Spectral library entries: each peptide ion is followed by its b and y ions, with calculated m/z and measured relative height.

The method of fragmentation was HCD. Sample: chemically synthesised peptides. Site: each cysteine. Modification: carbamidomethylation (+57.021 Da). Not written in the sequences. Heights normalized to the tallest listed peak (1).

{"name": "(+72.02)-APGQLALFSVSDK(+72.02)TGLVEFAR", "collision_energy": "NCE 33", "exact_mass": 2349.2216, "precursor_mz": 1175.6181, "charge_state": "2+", "mass": [175.12, 246.16, 298.14, 393.22, 426.20, 522.27, 539.28, 610.32, 621.34, 791.44, 892.49, 1092.60, 1207.63, 1294.66, 1393.73, 1480.76, 1627.83, 1740.92, 1811.95], "rel": [1.00, 0.40, 0.16, 0.18, 0.35, 0.22, 0.70, 0.48, 0.13, 0.17, 0.17, 0.47, 0.20, 0.49, 0.18, 0.54, 0.35, 0.23, 0.14], "ann": ["y1", "y2", "b3", "y3", "b4", "y4", "b5", "b6", "y5", "y7", "y8", "y9", "y10", "y11", "y12", "y13", "y14", "y15", "y16"]}

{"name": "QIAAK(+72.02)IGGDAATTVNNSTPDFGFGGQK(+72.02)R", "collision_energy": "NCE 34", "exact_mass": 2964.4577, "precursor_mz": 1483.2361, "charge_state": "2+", "mass": [175.12, 242.15, 313.19, 375.24, 384.22, 584.34, 617.34, 754.45, 821.43, 968.49, 1180.57, 1281.62, 1482.70, 1596.74], "rel": [0.33, 0.17, 0.25, 0.12, 0.33, 0.36, 0.38, 0.12, 0.34, 0.73, 1.00, 0.14, 0.15, 0.20], "ann": ["y1", "b2", "b3", "y2", "b4", "b5", "y5", "b7", "y7", "y8", "y10", "y11", "y13", "y14"]}

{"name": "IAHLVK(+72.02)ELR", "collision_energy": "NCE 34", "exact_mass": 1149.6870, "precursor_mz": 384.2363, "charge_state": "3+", "mass": [175.12, 288.20, 322.19, 417.25, 435.27, 483.79, 534.34, 617.36, 716.43, 829.51], "rel": [0.60, 0.57, 0.99, 0.40, 0.18, 0.12, 0.07, 0.41, 0.65, 1.00], "ann": ["y1", "y2", "b3", "y3", "b4", "y7^2", "b5", "y4", "y5", "y6"]}